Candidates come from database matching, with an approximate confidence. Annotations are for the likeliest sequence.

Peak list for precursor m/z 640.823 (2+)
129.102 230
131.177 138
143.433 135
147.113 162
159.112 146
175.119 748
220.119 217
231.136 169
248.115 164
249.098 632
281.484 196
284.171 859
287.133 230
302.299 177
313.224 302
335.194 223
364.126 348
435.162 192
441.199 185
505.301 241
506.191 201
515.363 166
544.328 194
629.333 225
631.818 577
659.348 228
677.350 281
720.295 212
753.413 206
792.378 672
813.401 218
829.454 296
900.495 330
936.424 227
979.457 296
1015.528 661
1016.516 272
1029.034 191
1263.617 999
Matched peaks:
mz,ion
147.113,y1
284.171,y2
544.328,y4
659.348,y5
829.454,y7
900.495,y8
1015.528,y9
129.102,y1-H2O
248.115,b2-H2O
249.098,b2-NH3
364.126,b3-NH3
435.162,b4-NH3
506.191,b5-NH3
720.295,b7-NH3
979.457,b9-H2O
631.818,prec-H2O++
Candidates:
1) QHDAAVDFLHK [99%]
Backbone bonds with an ion: 7 of 10 | Order taken from the database: Q1-H2, A5-V6, F8-L9

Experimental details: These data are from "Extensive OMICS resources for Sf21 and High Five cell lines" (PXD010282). Species in the dataset: Spodoptera frugiperda and Trichoplusia ni. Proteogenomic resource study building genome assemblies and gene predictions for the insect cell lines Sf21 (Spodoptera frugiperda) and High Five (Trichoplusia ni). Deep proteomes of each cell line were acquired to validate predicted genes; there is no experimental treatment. The sample: strain: High Five; material: cells; extract: tryptic peptides, high pH reversed-phase prefractionated; method: MaxQuant Andromeda peak list, HCD FTMS. Digestion was done with trypsin. Note that fragments of known charge are reported as if singly charged.